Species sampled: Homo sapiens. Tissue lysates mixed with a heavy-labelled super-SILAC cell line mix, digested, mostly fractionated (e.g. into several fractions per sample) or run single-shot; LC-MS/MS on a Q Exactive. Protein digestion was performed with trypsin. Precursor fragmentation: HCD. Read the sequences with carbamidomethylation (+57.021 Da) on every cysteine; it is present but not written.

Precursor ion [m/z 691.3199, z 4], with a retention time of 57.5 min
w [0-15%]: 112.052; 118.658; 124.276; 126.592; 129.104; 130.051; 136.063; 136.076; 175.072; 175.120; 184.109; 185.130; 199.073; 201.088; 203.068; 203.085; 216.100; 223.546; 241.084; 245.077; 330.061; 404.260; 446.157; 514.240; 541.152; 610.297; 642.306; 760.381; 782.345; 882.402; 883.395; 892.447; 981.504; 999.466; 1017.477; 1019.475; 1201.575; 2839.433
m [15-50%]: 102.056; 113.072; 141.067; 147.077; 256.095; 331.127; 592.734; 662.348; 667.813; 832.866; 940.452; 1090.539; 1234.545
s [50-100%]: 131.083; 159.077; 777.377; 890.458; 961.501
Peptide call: ASN(+0.98)GNARPETVTNDDEEALDEETKR
Confidence in the match: confident, 98%
PTMs: deamidation on N3
Chemical formula: C109H176N34O50
Monoisotopic mass: 2761.2275 Da
Backbone bonds with an ion: 14 of 24
Precursor neutral mass: 2761.250 Da
Stretches of unproven order: A1-S2, N3-G4, N5-T10, N13-D14, T23-K24
Identified fragments: imm E = 102.056, a2 = 131.083, b2-H2O = 141.067, b2 = 159.077, SN(+0.98)-CO internal = 175.072, y1 = 175.120, AL internal = 185.130, EA internal = 201.088, SN(+0.98) internal = 203.068, TN internal = 216.100, DE internal = 245.077, b3-H2O = 256.095, b4 = 331.127, y3 = 404.260, TNDD internal = 446.157, y10 2+ = 610.297, y5 = 662.348, y11 2+ = 667.813, y6 = 777.377, y13 2+ = 782.345, y14 2+ = 832.866, y15 2+ = 882.402, y7 = 890.458, y8 = 961.501, b10 = 999.466, y9 = 1090.539, y10-H2O = 1201.575